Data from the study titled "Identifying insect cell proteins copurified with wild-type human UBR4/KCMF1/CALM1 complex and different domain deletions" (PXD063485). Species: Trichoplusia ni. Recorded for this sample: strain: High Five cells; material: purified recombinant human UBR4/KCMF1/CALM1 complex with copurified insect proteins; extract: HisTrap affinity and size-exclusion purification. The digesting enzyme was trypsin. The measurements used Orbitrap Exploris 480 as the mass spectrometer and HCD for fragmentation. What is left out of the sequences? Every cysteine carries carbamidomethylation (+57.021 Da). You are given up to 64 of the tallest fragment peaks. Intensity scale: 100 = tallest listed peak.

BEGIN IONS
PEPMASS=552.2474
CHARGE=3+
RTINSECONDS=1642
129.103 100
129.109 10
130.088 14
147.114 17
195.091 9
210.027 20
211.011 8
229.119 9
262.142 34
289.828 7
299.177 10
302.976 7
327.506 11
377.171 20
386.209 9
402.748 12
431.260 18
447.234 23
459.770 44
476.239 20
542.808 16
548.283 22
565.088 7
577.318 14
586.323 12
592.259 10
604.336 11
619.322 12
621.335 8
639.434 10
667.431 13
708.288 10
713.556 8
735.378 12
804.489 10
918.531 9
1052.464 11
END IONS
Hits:
1. KLDDMDSDMKVDDK, probability 0.99
Explained intensity: 44% | Bonds covered: 8 of 13 | From protein: Spectrin beta chain, non-erythrocytic 1 isoform X1 (LOC113507246, A0A7E5WZP3) | Taxon: Trichoplusia ni | Observed mass: 1653.720 Da | Order not fixed by the main ion series: K1-D4, D6-D8
What each peak is: 147.114 -> y1, 262.142 -> y2, 377.171 -> y3, 476.239 -> y4, 604.336 -> y5, 735.378 -> y6, 1052.464 -> y9, 592.259 -> y10++, 129.103 -> y1-H2O, 130.088 -> y1-NH3, 586.323 -> y5-H2O